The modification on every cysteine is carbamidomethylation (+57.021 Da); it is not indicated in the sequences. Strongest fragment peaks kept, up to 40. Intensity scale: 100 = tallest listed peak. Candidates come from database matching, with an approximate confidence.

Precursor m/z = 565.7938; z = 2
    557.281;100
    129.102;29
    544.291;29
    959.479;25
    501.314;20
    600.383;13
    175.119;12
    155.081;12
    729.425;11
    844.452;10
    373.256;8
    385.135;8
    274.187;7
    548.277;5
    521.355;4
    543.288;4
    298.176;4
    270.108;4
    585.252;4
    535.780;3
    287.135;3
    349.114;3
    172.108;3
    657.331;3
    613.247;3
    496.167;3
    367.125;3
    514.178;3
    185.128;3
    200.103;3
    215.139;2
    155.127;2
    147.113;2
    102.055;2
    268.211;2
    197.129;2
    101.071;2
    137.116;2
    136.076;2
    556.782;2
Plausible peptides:
* (+43.01)-KDDEVQVVR: confident, 99%
PTMs: carbamylation on the N-terminus; Error: +0.3 ppm; Explained intensity: 65%; Neutral mass: 1129.573 Da
Assigned peaks:
    557.281;100 precursor-NH3++
    129.102;29 ?
    544.291;29 ?
    959.479;25 y8
    501.314;20 y4
    600.383;13 y5
    175.119;12 y1
    155.081;12 ?
    729.425;11 y6
    844.452;10 y7
    373.256;8 y3
    385.135;8 b3-NH3
    274.187;7 y2
    548.277;5 ?
    521.355;4 ?
    543.288;4 ?
    298.176;4 ?
    270.108;4 b2-NH3
    585.252;4 ?
    535.780;3 ?
    287.135;3 b2
    349.114;3 ?
    172.108;3 b1
    657.331;3 ?
    613.247;3 b5-NH3
    496.167;3 ?
    367.125;3 ?
    514.178;3 b4-NH3
    185.128;3 ?
    200.103;3 ?
    215.139;2 ?
    155.127;2 ?
    147.113;2 ?
    102.055;2 imm(E)
    268.211;2 ?
    197.129;2 ?
    101.071;2 imm(Q)
    137.116;2 ?
    136.076;2 ?
    556.782;2 ?

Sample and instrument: Origin (species): Homo sapiens. Conditions of this sample: material: cells; strain: 143B.TK- and its rho0 derivative (mixed); method: SILAC labelling, Q Exactive; silac mix: rho0 cells versus parental 143B.TK- cells. Digested with trypsin. The technique used to fragment the peptides was HCD.